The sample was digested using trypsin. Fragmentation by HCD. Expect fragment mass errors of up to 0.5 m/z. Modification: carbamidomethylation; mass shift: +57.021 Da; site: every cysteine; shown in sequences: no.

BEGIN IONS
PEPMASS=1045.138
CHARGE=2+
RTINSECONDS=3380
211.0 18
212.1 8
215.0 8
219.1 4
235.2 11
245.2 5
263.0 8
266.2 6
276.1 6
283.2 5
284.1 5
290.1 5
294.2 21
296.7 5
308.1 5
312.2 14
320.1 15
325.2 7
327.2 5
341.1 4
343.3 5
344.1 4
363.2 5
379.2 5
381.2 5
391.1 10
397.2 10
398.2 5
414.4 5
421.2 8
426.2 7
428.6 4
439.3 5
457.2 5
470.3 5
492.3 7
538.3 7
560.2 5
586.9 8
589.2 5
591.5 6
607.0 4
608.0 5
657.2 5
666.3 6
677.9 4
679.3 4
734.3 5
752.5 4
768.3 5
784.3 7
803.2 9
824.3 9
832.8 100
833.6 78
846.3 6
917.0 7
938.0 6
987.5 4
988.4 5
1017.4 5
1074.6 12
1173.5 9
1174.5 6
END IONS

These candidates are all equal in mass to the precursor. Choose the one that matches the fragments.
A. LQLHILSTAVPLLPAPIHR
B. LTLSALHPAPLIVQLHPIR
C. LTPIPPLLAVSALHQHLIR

Final answer: C, LTPIPPLLAVSALHQHLIR.

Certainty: 99%
Peaks accounted for:
538.3  y4
666.3  y5
803.2  y6
987.5  y8
1074.6  y9
832.8  y15²⁺
215.0  b2
312.2  b3
824.3  y15-H2O²⁺
294.2  b3-H2O
284.1  a3
397.2  a4
591.5  a6
1173.5  y10 or b12